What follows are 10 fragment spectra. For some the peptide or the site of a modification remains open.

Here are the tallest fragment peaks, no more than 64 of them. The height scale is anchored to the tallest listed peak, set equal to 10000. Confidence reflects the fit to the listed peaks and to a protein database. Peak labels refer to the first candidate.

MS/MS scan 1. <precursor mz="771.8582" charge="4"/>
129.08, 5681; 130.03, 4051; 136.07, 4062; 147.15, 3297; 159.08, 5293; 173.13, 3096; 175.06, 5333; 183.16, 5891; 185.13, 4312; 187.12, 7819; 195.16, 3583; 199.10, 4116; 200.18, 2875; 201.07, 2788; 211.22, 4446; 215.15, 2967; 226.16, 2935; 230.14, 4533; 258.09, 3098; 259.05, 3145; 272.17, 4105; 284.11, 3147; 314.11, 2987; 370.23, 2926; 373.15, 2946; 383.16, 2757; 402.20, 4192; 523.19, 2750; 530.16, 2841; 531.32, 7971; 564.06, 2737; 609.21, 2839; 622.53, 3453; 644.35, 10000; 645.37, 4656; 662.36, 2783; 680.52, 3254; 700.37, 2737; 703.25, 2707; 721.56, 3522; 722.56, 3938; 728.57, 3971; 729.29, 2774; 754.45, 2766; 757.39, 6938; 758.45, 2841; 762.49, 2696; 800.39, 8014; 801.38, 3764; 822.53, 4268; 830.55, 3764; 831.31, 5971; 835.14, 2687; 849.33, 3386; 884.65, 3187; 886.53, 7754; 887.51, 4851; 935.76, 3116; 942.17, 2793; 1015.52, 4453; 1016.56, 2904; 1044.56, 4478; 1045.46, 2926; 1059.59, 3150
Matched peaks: y(1) (175.06); y(3) (402.20); y(4) (531.32); y(5) (644.35); y(6) (757.39); y(7) (886.53); y(8) (1015.52); b(2) (187.12); b(10)++ (564.06); b(13)++ (729.29); b(15)++ (831.31); b(17)++ (935.76); b(4)-NH3 (383.16); b(7)-H3PO4 (703.25); a(2) (159.08); a(3) (258.09); y(5) M+1 (645.37); y(6) M+1 (758.45); y(7) M+1 (887.51); y(8) M+1 (1016.56)
Best candidate: SVVNS[Phospho]PHHSTQSDTCPLAQEEILEINR - fair, 70%; or SVVNSPHHS[Phospho]TQSDTCPLAQEEILEINR - speculative, 10%; or SVVNSPHHST[Phospho]QSDTCPLAQEEILEINR - speculative, 5%; or SVVNSPHHSTQS[Phospho]DTCPLAQEEILEINR - speculative, 5%

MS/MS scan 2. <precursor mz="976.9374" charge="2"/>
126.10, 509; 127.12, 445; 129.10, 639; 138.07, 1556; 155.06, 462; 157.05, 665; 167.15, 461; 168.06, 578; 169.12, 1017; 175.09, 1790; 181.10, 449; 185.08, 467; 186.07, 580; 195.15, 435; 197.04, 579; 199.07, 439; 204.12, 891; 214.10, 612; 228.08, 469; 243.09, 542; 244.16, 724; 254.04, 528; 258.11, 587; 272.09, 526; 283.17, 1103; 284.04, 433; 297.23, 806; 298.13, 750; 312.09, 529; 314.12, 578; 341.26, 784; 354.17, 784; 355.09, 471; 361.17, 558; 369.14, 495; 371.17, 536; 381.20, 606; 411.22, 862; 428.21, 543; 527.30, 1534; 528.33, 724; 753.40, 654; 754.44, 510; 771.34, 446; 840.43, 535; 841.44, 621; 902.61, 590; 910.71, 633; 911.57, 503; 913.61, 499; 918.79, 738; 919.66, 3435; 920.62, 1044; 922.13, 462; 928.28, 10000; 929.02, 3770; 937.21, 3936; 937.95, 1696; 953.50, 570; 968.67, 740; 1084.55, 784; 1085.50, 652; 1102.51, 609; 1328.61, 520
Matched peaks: y(1) (175.09); y(3) (371.17); y(4) (428.21); y(5) (527.30); y(7) (753.40); y(8) (840.43); y(9) (953.50); y(10) (1084.55); b(2) (214.10); b(3) (381.20); y(1)-H2O (157.05); y(3)-NH3 (354.17); y(4)-NH3 (411.22); b(2)-NH3 (197.04); b(3)-H3PO4 (283.17); b(7)-H3PO4 (771.34); b(10)-H3PO4 (1102.51); b(12)-H3PO4 (1328.61); a(1) (129.10); a(2) (186.07); p-H3PO4++ (928.28)
Best candidate: RGS[Phospho]MNNEMLSPEVGPVR - firm, 99%
Mods: phosphorylation on S3
Mass error: -2.2 ppm
Bond coverage: 10 of 16

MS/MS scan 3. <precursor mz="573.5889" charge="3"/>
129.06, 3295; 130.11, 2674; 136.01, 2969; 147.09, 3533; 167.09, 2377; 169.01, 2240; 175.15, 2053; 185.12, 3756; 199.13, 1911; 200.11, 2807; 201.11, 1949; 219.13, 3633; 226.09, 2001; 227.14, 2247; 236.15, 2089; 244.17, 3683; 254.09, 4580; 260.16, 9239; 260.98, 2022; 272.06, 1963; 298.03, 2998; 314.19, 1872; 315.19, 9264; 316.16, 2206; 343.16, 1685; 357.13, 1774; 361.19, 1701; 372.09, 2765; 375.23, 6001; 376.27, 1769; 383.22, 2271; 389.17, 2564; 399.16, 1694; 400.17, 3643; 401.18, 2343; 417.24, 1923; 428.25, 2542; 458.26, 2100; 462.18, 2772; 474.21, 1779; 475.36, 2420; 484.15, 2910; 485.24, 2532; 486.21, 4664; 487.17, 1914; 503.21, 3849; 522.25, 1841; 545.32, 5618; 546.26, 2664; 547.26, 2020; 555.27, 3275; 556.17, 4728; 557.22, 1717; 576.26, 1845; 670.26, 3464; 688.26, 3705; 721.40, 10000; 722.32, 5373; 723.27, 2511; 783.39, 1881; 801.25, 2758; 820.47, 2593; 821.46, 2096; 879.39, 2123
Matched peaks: y(1) (147.09); y(2) (260.16); y(3) (375.23); y(4) (503.21); y(6) (721.40); y(6)++ (361.19); y(7) (820.47); y(1)-H2O (129.06); b(2)-H3PO4 (185.12); b(3)-H3PO4 (272.06); b(7)-H3PO4 (688.26); y(3) M+1 (376.27); y(6) M+1 (722.32)
Best candidate: S[Phospho]DSETEGLVFAQDLK - tentative, 50%; or SDS[Phospho]ETEGLVFAQDLK - speculative, 30%; or SDSET[Phospho]EGLVFAQDLK - speculative, 20%

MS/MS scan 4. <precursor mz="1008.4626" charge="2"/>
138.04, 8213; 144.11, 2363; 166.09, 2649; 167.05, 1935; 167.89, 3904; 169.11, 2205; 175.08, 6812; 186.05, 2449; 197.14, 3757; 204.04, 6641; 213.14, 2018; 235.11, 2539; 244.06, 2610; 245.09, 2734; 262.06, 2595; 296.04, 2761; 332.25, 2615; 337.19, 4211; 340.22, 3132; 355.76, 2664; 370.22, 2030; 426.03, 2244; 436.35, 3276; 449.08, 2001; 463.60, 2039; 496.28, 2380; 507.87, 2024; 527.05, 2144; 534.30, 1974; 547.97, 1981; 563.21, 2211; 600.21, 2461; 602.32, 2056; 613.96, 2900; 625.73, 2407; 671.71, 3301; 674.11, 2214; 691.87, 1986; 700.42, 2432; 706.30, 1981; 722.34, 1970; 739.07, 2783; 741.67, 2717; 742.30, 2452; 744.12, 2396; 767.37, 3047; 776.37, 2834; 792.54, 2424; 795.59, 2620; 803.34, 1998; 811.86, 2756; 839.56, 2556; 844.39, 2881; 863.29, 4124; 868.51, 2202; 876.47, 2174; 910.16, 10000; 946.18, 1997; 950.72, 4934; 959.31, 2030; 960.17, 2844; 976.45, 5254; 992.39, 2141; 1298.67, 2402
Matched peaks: y(1) (175.08); y(6) (602.32); y(8) (776.37); y(9) (863.29); y(10) (976.45); y(13) (1298.67); b(2) (197.14); b(3) (296.04); b(5) (534.30); y(3)-NH3 (370.22); y(17)-H3PO4++ (811.86); b(5)-H3PO4 (436.35); y(19)-H3PO4++ or y(18)++ (910.16)
Best candidate: VPVAS[Phospho]PSAHNISSSSGAPDR - good, 95%
Mods: phosphorylation on S5
Mass error: -0.1 ppm
Bond coverage: 9 of 19

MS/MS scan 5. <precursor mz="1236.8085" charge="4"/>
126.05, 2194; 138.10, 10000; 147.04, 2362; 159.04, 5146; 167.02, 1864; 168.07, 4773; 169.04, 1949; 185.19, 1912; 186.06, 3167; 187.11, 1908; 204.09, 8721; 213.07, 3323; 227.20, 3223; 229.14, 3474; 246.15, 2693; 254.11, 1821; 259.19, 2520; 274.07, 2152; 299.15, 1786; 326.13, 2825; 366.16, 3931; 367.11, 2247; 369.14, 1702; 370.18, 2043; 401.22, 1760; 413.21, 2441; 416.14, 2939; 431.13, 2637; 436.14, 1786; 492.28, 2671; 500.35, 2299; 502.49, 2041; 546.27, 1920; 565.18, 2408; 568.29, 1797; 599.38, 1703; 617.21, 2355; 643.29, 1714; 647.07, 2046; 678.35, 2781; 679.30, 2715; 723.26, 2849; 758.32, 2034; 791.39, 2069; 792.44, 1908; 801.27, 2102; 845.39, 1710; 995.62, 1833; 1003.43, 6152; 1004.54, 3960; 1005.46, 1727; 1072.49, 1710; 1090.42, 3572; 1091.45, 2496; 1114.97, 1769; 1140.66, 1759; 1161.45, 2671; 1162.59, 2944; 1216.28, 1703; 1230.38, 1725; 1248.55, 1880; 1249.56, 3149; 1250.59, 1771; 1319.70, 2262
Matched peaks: no assignments
Best candidate: none found

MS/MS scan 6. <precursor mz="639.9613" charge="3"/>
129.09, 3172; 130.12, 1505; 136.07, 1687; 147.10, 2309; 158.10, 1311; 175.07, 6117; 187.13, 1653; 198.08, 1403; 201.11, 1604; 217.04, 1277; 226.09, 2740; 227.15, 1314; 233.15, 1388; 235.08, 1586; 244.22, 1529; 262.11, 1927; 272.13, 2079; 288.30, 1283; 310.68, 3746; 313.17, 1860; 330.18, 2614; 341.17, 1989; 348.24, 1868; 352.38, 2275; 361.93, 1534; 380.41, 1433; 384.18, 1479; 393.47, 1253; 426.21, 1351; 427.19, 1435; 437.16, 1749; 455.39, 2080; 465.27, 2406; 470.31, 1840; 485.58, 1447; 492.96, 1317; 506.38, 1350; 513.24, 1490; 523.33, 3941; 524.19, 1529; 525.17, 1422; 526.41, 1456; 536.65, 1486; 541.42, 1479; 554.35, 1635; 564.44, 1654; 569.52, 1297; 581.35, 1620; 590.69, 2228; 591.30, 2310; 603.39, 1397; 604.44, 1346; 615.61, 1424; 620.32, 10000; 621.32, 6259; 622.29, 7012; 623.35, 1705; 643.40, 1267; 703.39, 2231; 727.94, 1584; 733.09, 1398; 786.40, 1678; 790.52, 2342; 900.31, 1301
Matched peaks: no assignments
Best candidate: no reliable match

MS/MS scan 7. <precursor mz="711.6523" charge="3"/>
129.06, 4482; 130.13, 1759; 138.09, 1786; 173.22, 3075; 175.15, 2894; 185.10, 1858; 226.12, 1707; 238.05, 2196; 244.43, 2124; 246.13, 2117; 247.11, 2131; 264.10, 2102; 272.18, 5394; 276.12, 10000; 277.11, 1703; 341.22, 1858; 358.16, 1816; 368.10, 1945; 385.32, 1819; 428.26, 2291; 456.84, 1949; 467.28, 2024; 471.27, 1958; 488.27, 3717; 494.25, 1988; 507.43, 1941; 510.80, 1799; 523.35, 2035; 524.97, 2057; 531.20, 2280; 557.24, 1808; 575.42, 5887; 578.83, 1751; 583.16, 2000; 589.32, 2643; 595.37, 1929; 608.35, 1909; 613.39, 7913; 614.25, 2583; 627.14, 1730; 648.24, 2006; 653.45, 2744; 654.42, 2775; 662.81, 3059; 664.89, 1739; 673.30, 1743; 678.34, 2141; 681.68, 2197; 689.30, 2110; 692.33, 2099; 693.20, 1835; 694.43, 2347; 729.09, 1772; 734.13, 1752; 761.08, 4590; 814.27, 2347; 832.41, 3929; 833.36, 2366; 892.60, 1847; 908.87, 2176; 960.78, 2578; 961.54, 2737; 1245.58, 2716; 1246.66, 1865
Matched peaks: no assignments
Best candidate: no peptide assigned

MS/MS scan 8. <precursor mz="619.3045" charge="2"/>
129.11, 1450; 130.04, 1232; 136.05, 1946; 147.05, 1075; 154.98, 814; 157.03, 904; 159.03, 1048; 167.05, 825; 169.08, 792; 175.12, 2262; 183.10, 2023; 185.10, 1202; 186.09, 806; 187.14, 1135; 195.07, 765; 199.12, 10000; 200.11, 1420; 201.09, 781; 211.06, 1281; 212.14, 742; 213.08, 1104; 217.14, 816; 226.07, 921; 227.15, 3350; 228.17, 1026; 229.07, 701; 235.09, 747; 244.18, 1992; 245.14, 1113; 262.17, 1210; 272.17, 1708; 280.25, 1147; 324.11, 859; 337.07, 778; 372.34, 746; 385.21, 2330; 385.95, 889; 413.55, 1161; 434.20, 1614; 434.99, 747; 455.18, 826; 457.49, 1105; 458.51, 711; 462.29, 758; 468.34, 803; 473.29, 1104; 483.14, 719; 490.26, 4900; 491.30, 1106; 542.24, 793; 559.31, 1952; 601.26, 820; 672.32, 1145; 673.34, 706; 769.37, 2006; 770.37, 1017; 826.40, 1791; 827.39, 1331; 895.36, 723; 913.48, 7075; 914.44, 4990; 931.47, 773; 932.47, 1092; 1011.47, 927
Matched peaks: y(1) (175.12); y(2) (262.17); y(4) (490.26); y(7)++ (434.20); y(9) (1011.47); b(2) (227.15); b(5) (468.34); y(1)-H2O (157.03); y(2)-H2O (244.18); y(4)-NH3 (473.29); y(5)-H3PO4 (559.31); y(5)-H3PO4++ (280.25); y(6)-H3PO4 (672.32); y(7)-H3PO4 (769.37); y(8)-H3PO4 (826.40); y(9)-H3PO4 (913.48); y(9)-H3PO4++ (457.49); a(2) (199.12); y(4) M+1 (491.30); y(9)-H3PO4 M+1 (914.44)
Best candidate: LISGPLS[Phospho]PMSR - firm, 99%
Mods: phosphorylation on S7
Mass error: +0.6 ppm
Bond coverage: 6 of 10

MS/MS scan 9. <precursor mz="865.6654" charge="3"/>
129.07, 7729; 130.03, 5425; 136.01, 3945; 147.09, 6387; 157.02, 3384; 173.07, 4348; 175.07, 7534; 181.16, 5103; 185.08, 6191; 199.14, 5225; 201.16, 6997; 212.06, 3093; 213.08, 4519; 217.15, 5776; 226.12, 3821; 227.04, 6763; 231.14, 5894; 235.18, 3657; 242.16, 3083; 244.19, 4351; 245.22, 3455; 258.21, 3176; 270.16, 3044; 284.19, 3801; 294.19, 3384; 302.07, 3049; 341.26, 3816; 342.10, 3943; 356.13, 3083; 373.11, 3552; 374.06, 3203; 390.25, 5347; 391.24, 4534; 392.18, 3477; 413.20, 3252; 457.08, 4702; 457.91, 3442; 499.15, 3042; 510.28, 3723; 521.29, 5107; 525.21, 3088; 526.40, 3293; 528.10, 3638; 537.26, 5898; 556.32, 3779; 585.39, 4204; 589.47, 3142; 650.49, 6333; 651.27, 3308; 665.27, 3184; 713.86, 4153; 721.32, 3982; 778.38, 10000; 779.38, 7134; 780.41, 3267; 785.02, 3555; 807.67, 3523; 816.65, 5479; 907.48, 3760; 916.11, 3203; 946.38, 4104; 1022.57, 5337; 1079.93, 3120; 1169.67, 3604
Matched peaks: y(1) (175.07); y(3) (390.25); y(4) (521.29); y(6) (721.32); y(7) (778.38); y(8) (907.48); y(9) (1022.57); b(2) (201.16); b(13)++ (665.27); a(2) (173.07)
Best candidate: LSSNCSGVEGDVT[Phospho]DEDEGAEMSQR - speculative, 30%; or LSS[Phospho]NCSGVEGDVTDEDEGAEMSQR - speculative, 25%; or LSSNCS[Phospho]GVEGDVTDEDEGAEMSQR - speculative, 25%; or LS[Phospho]SNCSGVEGDVTDEDEGAEMSQR - speculative, 10%

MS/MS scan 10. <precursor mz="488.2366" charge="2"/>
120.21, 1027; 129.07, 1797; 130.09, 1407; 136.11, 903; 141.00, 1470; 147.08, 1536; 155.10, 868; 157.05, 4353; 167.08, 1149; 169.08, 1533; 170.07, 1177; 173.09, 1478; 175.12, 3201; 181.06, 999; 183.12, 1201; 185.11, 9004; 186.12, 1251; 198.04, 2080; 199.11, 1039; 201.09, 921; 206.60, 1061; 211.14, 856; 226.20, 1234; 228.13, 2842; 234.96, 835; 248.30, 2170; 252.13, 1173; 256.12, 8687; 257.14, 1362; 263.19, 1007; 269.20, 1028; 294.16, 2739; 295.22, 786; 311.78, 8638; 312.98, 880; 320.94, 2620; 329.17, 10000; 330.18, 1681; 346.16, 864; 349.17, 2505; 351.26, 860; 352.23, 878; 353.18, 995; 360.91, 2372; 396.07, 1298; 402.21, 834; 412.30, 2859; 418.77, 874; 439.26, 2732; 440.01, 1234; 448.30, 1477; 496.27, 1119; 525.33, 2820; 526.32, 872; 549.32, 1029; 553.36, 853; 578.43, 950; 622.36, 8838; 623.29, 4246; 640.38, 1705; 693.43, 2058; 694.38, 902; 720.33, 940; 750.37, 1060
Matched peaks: y(1) (175.12); y(3) (329.17); y(5) (623.29); y(6) (720.33); b(3) (256.12); b(4) (353.18); y(1)-H2O (157.05); y(4)-H3PO4 (412.30); y(5)-H3PO4 (525.33); y(6)-H3PO4 (622.36); y(6)-H3PO4++ (311.78); b(2)-H2O (141.00); b(5)-H2O (448.30); b(6)-H3PO4 (549.32); a(3) (228.13); p-H3PO4++ (439.26); y(5)-H3PO4 M+1 (526.32)
Best candidate: GTPPLT[Phospho]PGR - firm, 98%
Mods: phosphorylation on T6
Mass error: +0.0 ppm
Bond coverage: 4 of 8

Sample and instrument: The sample under study is from Mus musculus. MS instrument: Orbitrap Fusion Lumos. Fragments were measured at unit resolution, so match them within 0.5 m/z.